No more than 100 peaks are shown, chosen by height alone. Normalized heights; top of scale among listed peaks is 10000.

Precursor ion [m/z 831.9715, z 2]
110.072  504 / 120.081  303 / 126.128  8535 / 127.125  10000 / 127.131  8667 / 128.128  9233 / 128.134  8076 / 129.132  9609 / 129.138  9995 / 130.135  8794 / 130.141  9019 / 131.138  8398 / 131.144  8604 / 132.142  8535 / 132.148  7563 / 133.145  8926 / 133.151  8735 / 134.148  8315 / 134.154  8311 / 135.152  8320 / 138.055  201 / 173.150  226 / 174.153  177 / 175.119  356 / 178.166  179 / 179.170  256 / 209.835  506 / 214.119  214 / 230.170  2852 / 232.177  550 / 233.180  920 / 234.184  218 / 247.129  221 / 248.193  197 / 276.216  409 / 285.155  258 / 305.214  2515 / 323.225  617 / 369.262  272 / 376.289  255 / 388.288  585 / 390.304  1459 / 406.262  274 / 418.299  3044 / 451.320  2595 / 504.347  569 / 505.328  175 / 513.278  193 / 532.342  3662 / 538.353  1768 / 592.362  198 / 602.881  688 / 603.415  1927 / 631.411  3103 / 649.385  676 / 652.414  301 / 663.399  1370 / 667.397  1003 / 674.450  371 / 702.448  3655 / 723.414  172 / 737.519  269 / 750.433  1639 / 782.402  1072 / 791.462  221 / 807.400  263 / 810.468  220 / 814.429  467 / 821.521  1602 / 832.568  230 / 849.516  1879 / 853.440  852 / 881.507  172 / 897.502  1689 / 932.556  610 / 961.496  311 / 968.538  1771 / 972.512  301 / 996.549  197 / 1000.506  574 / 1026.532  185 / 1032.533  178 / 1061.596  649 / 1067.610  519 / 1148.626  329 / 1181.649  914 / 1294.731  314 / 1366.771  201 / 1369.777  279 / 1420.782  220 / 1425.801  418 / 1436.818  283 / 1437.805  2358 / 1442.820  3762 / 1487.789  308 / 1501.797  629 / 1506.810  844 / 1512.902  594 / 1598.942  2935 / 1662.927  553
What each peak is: 451.32 [y1 +K(tmtpro)]; 538.35 [y2 +S]; 667.40 [y3 +E]; 814.43 [y4 +M(ox)]; 961.50 [y5 +F]; 1032.53 [y6 +A]; 418.30 [b1 +(tmtpro)-L]; 532.34 [b2 +N]; 631.41 [b3 +V]; 702.45 [b4 +A]; 849.52 [b5 +F]; 996.55 [b6 +M(ox)]; 649.39 [y3-H2O]; 750.43 [y4-CH4SO]; 897.50 [y5-CH4SO]; 968.54 [y6-CH4SO]; 1067.61 [y7-CH4SO]; 1181.65 [y8-CH4SO]; 932.56 [b6-CH4SO]; 1061.60 [b7-CH4SO]; 1148.63 [b8-CH4SO]; 390.30 [a1]; 504.35 [a2]; 603.42 [a3]; 674.45 [a4]; 821.52 [a5]; 285.16 [int. NVA]; 120.08 [imm(F)]; 305.21 [whole tag]; 126.13 [reporter]; 127.13 [reporter]; 127.13 [reporter]; 128.13 [reporter]; 128.13 [reporter]; 129.13 [reporter]; 129.14 [reporter]; 130.14 [reporter]; 130.14 [reporter]; 131.14 [reporter]; 131.14 [reporter]; 132.14 [reporter]; 132.15 [reporter]; 133.15 [reporter]; 133.15 [reporter]; 134.15 [reporter]; 134.15 [reporter]; 135.15 [reporter]
Ranking:
1. (tmtpro)-LNVAFM(ox)ESK(tmtpro) [99%]
Molecular formula: C62[13C]14H125N13[15N]4O21S | Calculated monoisotopic mass: 1661.9308 Da | Mass error: -1.4 ppm | Intensity explained: 86% | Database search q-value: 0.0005 | From protein: Supervillin (SVIL, O95425) | Location: 1383-1391 | Protein's organism: Homo sapiens | Neutral mass: 1661.928 Da | Order taken from the database: none

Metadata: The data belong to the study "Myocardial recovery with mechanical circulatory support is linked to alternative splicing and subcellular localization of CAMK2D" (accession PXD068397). Taxon: Homo sapiens. The protease used was trypsin. The instrument was Q Exactive HF-X. Processing: isotope clusters collapsed and converted to charge 1; other peaks left as measured.